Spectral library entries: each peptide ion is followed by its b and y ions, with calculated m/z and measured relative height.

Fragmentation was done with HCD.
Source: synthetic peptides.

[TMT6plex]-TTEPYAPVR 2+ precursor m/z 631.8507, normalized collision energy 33
• 175.119 → 99 y1
• 274.187 → 2 y2
• 331.218 → 39 b1
• 351.700 → 1 y6++
• 371.240 → 19 y3
• 432.266 → 18 b2
• 442.277 → 8 y4
• 561.308 → 100 b3
• 605.341 → 2 y5
• 658.361 → 5 b4
• 702.393 → 78 y6
• 821.424 → 18 b5
• 831.436 → 7 y7
• 892.461 → 44 b6
• 932.484 → 17 y8
• 989.514 → 3 b7
• 1088.583 → 13 b8

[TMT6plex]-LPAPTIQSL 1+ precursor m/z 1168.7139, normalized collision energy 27
• 343.254 → 39 b1
• 347.193 → 2 y3
• 440.307 → 4 b2
• 460.277 → 1 y4
• 511.344 → 54 b3
• 658.377 → 40 y6
• 709.445 → 15 b5
• 729.414 → 3 y7
• 822.529 → 33 b6
• 826.467 → 100 y8
• 950.587 → 25 b7
• 1037.619 → 12 b8

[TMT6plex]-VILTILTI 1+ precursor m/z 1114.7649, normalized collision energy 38
• 233.150 → 1 y2
• 329.239 → 100 b1
• 442.323 → 91 b2
• 555.407 → 71 b3
• 656.454 → 88 b4
• 769.539 → 19 b5
• 882.623 → 9 b6
• 983.670 → 1 b7

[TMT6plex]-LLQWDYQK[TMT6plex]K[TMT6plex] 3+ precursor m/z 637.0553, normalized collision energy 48
• 343.254 → 100 b1
• 367.270 → 3 y2++
• 376.276 → 59 y1
• 431.300 → 4 y3++
• 456.338 → 51 b2
• 512.831 → 14 y4++
• 570.345 → 2 y5++
• 584.397 → 33 b3
• 663.385 → 2 y6++
• 733.534 → 6 y2
• 770.476 → 3 b4
• 783.956 → 1 y8++
• 861.592 → 3 y3
• 885.503 → 21 b5
• 1024.656 → 2 y4
• 1048.567 → 2 b6

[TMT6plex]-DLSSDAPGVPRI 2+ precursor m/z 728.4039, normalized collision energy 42
• 288.203 → 2 y2
• 345.197 → 79 b1
• 385.256 → 24 y3
• 458.281 → 19 b2
• 484.324 → 3 y4
• 541.346 → 3 y5
• 545.313 → 16 b3
• 632.345 → 8 b4
• 638.398 → 18 y6
• 662.857 → 6 b11++
• 709.436 → 92 y7
• 747.372 → 100 b5
• 818.409 → 36 b6
• 824.462 → 3 y8
• 911.495 → 3 y9
• 915.462 → 4 b7
• 972.484 → 25 b8
• 998.527 → 16 y10
• 1071.552 → 6 b9
• 1111.611 → 14 y11

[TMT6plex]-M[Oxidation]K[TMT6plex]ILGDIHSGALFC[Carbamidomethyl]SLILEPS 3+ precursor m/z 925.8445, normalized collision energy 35
• 106.050 → 7 y1
• 203.103 → 100 y2
• 332.145 → 2 y3
• 377.206 → 2 b1
• 480.819 → 2 b4++
• 566.844 → 26 b6++
• 623.386 → 7 b7++
• 691.915 → 19 b8++
• 735.431 → 7 b9++
• 763.942 → 8 b10++
• 799.460 → 40 b11++
• 856.003 → 37 b12++
• 929.537 → 23 b13++
• 1009.552 → 10 b14++
• 1053.068 → 14 b15++
• 1109.610 → 12 b16++
• 1132.680 → 13 b6
• 1166.152 → 9 b17++
• 1245.764 → 5 b7
• 1382.823 → 3 b8

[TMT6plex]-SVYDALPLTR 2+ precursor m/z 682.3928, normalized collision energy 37
• 175.119 → 32 y1
• 276.167 → 4 y2
• 317.202 → 24 b1
• 416.271 → 18 b2
• 486.303 → 20 y4
• 579.334 → 11 b3
• 599.388 → 7 y5
• 670.425 → 98 y6
• 694.361 → 100 b4
• 765.398 → 79 b5
• 785.452 → 12 y7
• 878.482 → 73 b6
• 948.515 → 26 y8
• 975.535 → 3 b7
• 1047.583 → 19 y9
• 1088.619 → 6 b8
• 1189.667 → 9 b9

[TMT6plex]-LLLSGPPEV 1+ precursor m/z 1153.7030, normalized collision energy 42
• 247.129 → 1 y2
• 343.254 → 100 b1
• 344.182 → 16 y3
• 441.234 → 13 y4
• 456.338 → 68 b2
• 569.422 → 24 b3
• 656.454 → 13 b4
• 713.476 → 6 b5